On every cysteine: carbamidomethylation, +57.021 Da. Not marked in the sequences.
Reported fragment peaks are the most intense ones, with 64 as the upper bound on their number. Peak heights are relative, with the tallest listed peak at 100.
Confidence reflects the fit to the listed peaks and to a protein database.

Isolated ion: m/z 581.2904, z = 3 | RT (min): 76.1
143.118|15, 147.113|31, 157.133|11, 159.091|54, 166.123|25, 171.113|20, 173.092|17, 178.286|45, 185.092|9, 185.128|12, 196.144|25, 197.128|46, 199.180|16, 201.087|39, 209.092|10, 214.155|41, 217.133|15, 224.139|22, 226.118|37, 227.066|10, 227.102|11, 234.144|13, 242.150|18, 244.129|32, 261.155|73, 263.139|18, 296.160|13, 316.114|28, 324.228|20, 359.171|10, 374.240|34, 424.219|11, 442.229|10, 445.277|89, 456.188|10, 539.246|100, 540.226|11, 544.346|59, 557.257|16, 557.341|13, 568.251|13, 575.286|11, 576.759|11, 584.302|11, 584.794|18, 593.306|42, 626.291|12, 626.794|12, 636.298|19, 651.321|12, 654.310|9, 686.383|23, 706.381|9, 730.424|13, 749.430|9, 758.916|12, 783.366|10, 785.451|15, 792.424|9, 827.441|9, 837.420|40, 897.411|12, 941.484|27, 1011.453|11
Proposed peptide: (pyro)-QLAEDPFNNWVALNK (very high)
PTMs: cyclisation to pyroglutamate on the N-terminus; Chemical formula: C80H116N20O24; Bonds covered: 8 of 14; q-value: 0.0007; Protein: Small ribosomal subunit protein bS1 (rpsA, P0AG69); Organism: Escherichia coli; Measured neutral mass: 1740.849 Da
Fragment annotation: 445.277 is y4 | 261.155 is y2 | 544.346 is y5 | 159.091 is imm W | 197.128 is a2 | 593.306 is y10-17^2+ | 374.240 is y3 | 244.129 is y2-17 | 147.113 is y1 | 316.114 is internal AED | 941.484 is y8-17 | 730.424 is y6 | 296.160 is b3 | 575.286 is prec-18^3+ | 540.226 is b5 | 359.171 is internal PFN | 827.441 is y7-17

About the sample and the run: Biological source: Escherichia coli. Experimental condition: run type: fraction series; strain: K12; material: affinity pull-down eluate from cell lysate; genotype: SPA-tagged nusG; treatment: anti-FLAG pull-down, bait NusG; extract: sulfo-SDA crosslinked tryptic peptides, peptide size exclusion fraction; fraction: SEC fraction 10. Cleavage enzyme: trypsin. Run on Orbitrap Fusion Lumos.